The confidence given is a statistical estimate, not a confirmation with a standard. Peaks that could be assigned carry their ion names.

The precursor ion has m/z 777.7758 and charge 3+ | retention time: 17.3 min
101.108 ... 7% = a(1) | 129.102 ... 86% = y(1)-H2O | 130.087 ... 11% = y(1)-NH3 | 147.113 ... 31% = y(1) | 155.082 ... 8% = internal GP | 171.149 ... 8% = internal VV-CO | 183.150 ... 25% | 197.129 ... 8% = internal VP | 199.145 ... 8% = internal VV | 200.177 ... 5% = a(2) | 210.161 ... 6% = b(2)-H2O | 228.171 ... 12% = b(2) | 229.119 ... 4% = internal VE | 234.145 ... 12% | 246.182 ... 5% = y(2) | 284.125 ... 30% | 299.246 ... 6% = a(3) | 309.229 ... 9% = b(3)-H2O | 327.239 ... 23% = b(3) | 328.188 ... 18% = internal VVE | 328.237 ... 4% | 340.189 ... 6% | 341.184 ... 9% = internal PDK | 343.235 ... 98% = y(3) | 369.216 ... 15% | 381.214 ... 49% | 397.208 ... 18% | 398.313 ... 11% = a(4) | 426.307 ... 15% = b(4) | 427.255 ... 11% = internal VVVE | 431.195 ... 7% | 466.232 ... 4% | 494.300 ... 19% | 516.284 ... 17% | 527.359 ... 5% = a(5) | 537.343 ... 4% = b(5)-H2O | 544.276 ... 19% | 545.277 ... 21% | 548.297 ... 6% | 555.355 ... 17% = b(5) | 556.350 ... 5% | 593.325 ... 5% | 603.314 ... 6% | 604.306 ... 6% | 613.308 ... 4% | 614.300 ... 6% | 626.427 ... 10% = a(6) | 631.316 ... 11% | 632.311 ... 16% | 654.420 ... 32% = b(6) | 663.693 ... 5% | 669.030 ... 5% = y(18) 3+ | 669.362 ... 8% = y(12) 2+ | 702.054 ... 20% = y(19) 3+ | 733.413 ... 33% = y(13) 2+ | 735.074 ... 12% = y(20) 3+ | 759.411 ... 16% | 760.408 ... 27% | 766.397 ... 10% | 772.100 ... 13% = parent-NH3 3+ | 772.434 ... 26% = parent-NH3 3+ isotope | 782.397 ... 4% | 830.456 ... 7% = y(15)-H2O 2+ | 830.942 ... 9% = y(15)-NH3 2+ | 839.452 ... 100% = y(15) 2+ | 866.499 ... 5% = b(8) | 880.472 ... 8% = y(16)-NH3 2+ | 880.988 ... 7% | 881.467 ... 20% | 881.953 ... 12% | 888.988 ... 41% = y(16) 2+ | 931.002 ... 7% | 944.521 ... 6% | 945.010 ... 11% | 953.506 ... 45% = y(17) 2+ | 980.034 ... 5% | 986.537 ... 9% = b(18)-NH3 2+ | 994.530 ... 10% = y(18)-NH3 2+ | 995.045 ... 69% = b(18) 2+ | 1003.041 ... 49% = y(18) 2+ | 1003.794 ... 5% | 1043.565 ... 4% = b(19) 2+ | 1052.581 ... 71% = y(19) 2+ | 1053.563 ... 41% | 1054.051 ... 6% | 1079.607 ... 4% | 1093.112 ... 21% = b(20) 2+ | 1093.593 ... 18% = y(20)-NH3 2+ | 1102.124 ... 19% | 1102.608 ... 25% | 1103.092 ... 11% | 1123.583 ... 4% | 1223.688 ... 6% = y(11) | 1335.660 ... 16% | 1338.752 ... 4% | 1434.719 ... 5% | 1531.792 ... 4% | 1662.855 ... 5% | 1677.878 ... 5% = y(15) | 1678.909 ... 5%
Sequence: KVVVEVPDKNGPIVRENDPVK, probability 0.98
Mods: none; Monoisotopic mass: 2330.2958 Da; Error: +4.2 ppm; Intensity explained: 64%; Source protein: A-type ATP synthase subunit F (atpF, Q6LYE8); Residues: 67-87; Organism: Methanococcus maripaludis; Precursor neutral mass: 2330.306 Da; Stretches of unproven order: P7-D8, G11-D18

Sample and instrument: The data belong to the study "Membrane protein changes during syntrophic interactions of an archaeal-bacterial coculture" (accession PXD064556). Organisms in this study: Nitratidesulfovibrio vulgaris str. Hildenborough and Methanococcus maripaludis S2. Sample details: treatment: monoculture; material: whole cells; medium: CCMA medium, anaerobic, 37 °C; time: stationary phase. Peptides were produced with trypsin as the protease. For these measurements the instrument was Orbitrap Exploris 480 and fragmentation was done by HCD.